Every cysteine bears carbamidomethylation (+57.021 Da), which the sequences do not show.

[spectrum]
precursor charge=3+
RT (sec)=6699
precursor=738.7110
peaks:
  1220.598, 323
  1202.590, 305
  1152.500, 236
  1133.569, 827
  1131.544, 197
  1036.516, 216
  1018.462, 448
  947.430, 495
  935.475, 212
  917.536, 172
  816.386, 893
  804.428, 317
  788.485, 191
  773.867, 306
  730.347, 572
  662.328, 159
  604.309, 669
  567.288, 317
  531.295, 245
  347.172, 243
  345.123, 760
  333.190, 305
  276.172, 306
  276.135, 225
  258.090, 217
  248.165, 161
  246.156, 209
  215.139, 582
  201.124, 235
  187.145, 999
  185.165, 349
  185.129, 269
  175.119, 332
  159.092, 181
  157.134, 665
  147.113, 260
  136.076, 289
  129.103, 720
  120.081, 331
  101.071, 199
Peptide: TLEPVKPPTVPN[Deamidated]DYMTSPAR (confidence 75%)
Marked peaks: 136.076 -> immonium Y; 175.119 -> y1; 187.145 -> a2; 215.139 -> b2; 246.156 -> y2; 531.295 -> y5; 662.328 -> y6; 773.867 -> y14(2+); 1152.500 -> y10

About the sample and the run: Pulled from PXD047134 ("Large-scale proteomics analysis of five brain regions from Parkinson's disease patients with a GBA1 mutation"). Sample source (organism): Homo sapiens. Sample details: material: brain tissue; clinical group: idiopathic Parkinson's disease. Digestion: trypsin. Note that the data were acquired on Q Exactive HF with HCD fragmentation.